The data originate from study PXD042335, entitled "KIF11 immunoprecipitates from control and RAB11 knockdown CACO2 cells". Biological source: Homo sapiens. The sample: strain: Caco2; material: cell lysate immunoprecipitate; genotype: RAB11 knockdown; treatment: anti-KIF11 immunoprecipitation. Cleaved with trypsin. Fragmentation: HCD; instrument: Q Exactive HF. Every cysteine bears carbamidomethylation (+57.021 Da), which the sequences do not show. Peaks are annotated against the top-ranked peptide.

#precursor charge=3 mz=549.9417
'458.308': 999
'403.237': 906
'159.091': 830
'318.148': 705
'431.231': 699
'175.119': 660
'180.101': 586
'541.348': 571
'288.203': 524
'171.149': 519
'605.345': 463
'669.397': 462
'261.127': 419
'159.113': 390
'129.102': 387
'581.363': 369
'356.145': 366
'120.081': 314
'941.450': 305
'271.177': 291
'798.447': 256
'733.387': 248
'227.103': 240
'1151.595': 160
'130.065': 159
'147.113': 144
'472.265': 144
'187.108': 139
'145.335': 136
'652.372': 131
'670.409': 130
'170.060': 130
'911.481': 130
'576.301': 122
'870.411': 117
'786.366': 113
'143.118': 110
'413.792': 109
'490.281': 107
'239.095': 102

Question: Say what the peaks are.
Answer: y1 +R = 175.119, y2 +L = 288.203, y4 +GL = 458.308, y5 +M[+15.9949] = 605.345, b2 +IM[+15.9949] = 261.127, b3 +G = 318.148, b4 +I = 431.231, b7 +PEE = 786.366, y2-17 = 271.177, y5-64 = 541.348, y7-64 = 798.447, a4 = 403.237, PEE internal = 356.145

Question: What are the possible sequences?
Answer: IM[+15.9949]GIPEEEQM[+15.9949]GLLR, 0.99

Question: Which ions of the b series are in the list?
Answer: b2, b3, b4 and b7.

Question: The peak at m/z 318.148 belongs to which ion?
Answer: m/z 318.148 is b3: the first 3 residues (IMG), charge 1+.

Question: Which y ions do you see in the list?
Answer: y1, y2, y4 and y5.